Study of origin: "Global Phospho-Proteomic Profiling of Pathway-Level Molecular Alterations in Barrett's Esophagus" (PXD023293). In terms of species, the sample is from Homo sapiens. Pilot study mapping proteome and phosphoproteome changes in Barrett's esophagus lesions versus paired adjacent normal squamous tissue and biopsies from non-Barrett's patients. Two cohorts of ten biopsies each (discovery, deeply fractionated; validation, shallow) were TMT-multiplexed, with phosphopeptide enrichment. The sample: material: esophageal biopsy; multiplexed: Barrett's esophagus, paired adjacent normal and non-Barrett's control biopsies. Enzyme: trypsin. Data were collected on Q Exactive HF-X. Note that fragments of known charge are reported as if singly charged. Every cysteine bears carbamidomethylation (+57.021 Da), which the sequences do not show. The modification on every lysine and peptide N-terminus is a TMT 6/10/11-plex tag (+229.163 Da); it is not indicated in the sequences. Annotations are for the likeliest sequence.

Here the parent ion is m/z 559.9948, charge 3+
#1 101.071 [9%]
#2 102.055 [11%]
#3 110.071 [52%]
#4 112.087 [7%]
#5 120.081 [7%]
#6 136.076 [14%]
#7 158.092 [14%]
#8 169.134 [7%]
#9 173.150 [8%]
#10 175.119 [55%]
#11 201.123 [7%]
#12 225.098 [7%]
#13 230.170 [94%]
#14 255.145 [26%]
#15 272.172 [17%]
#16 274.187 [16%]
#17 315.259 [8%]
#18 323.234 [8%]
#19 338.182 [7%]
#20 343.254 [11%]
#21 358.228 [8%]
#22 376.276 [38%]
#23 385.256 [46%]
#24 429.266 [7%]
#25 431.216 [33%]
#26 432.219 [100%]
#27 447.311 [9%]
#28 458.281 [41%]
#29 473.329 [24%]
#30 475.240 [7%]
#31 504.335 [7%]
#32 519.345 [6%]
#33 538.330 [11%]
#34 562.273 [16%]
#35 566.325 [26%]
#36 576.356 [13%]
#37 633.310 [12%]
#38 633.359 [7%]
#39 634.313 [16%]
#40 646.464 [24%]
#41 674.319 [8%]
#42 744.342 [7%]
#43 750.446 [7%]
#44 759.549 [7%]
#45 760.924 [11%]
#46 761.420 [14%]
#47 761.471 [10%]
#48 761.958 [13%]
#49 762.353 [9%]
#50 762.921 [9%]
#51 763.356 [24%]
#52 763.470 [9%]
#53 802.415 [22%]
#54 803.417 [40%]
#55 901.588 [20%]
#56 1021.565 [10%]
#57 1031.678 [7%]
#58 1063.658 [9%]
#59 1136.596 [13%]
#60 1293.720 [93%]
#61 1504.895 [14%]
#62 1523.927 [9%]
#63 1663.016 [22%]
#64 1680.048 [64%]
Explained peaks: 175.119 is y1 +R, 272.172 is y2 +P, 385.256 is y3 +I, 901.588 is b4, 1293.720 is b8, 158.092 is y1-NH3, 255.145 is y2-NH3, 646.464 is a2, 759.549 is a3, 112.087 is immonium R-NH3, 136.076 is immonium Y, 230.170 is tag ion
Ranked matches:
- SKINYGGDIPR [90%]
Modifications: only the fixed ones | Formula: C69[13C]8H126N18[15N]2O21 | Intensity explained: 32% | Protein match: SEC14-like protein 2 (SEC14L2, O76054) | Species: Homo sapiens | Observed mass: 1676.963 Da | Residues whose order the peaks leave open: S1-N4, Y5-D8